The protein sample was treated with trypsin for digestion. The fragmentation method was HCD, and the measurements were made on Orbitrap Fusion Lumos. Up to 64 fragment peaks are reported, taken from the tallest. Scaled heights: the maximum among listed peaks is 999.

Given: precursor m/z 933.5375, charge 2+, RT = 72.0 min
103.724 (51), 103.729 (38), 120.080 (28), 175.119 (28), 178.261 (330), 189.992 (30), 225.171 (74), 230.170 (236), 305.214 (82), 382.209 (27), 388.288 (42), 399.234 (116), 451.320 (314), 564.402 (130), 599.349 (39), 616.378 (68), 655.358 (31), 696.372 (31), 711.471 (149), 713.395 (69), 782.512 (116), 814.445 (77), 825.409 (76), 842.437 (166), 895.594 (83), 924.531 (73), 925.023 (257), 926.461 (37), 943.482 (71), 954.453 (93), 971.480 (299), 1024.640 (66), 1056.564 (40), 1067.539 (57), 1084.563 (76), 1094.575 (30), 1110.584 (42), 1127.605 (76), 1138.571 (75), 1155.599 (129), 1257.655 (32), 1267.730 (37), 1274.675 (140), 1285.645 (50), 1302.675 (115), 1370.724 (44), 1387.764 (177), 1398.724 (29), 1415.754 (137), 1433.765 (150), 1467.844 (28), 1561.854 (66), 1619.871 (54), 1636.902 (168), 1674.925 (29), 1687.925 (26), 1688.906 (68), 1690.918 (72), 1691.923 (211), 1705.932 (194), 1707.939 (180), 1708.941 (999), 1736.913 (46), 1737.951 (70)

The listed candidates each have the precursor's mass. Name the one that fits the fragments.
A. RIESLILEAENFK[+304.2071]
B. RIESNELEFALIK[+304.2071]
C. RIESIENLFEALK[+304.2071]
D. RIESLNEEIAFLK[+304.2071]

Pick D, RIESLNEEIAFLK[+304.2071]. Matched b and y ions by option: 6 for A, 10 for B, 10 for C and 17 for D.

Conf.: 99%
Annotated peaks:
451.320	y1
971.480	b8
925.023	precursor-NH3++
1387.764	a12
842.437	b7
711.471	y3
1274.675	a11
1415.754	b12
564.402	y2
1155.599	b10
782.512	y4
399.234	b3
1302.675	b11
954.453	b8-NH3
895.594	y5
305.214	cleaved tag
814.445	a7
1084.563	b9
825.409	b7-NH3
1127.605	a10
1138.571	b10-NH3
924.531	precursor-H2O++
943.482	a8
713.395	b6
1024.640	y6
1067.539	b9-NH3
1285.645	b11-NH3
1056.564	a9
599.349	b5
1267.730	y8
696.372	b6-NH3
1398.724	b12-NH3
120.080	imm(F)
1467.844	y10
382.209	b3-NH3